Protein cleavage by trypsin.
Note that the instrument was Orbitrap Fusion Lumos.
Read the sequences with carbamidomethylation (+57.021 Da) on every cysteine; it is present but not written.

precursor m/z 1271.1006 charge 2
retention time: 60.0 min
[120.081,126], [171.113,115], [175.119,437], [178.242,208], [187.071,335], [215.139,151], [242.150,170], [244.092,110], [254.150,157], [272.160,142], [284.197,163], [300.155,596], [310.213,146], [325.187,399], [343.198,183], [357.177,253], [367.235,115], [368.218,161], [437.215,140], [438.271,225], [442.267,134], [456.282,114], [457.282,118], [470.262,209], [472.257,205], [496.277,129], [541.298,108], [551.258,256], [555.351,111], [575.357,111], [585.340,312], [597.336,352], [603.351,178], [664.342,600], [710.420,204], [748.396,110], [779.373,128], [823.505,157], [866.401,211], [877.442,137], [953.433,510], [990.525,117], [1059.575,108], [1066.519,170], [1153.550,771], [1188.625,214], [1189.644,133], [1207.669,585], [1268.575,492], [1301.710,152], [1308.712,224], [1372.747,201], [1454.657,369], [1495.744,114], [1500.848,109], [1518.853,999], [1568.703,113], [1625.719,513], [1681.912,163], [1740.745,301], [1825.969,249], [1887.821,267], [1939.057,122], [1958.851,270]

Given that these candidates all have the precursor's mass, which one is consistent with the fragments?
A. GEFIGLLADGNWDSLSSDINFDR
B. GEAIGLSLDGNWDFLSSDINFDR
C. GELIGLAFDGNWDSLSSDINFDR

C (GELIGLAFDGNWDSLSSDINFDR). Tally of matched b and y ions: 15 for A, 10 for B and 19 for C.

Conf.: 99%
Interpreted peaks: 120.08 = immonium F | 171.11 = internal-IG | 175.12 = y1 | 187.07 = b2 | 272.16 = a3 | 284.20 = internal-LIG | 300.16 = b3 | 437.22 = y3 | 442.27 = a5 | 470.26 = b5 | 551.26 = y4 | 664.34 = y5 | 779.37 = y6 | 866.40 = y7 | 953.43 = y8 | 1066.52 = y9 | 1153.55 = y10 | 1268.58 = y11 | 1454.66 = y12 | 1568.70 = y13 | 1625.72 = y14 | 1740.75 = y15 | 1887.82 = y16 | 1958.85 = y17
Probably mixed in: AGLTLFLGSYPITPATDILHELAK (2+, m/z 1271.20): 242.15 = b3 | 343.20 = b4 | 456.28 = b5 | 597.34 = y5 | 603.35 = b6 | 710.42 = y6 | 823.51 = y7 | 1207.67 = y11 | 1308.71 = y12 | 1518.85 = y14 | 1681.91 = y15 | 1825.97 = y17 | 1939.06 = y18